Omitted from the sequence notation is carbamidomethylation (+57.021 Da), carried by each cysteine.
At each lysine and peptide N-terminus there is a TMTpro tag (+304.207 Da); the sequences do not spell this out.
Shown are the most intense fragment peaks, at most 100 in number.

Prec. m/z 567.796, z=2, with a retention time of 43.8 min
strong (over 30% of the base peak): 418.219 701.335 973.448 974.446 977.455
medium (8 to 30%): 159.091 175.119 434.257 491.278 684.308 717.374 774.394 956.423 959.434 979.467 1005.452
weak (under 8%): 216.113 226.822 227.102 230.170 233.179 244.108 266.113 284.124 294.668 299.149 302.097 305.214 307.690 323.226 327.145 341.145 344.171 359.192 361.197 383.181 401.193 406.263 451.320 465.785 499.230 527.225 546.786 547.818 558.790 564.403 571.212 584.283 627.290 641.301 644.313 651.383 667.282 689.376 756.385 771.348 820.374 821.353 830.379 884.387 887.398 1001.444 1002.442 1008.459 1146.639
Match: EGPEGWR (prob. 99%)
Elemental formula: C44[13C]7H76N12[15N]2O15; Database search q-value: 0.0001; Measured neutral mass: 1133.577 Da; Order not fixed by the main ion series: P3-E4
Peak identities:
m/z 159.091: imm W
m/z 175.119: y1
m/z 266.113: int. GPE-18
m/z 284.124: int. GPE
m/z 305.214: tag ion
m/z 341.145: int. GPEG
m/z 344.171: y2-17
m/z 361.197: y2
m/z 401.193: y3-17
m/z 406.263: a1
m/z 418.219: y3
m/z 434.257: b1
m/z 491.278: b2
m/z 558.790: precursor-18^2
m/z 627.290: y5-17
m/z 644.313: y5
m/z 684.308: y6-17
m/z 689.376: a4
m/z 701.335: y6
m/z 717.374: b4
m/z 756.385: b5-18
m/z 774.394: b5

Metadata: Proteolytic enzyme: trypsin. MS instrument: Orbitrap Fusion Lumos.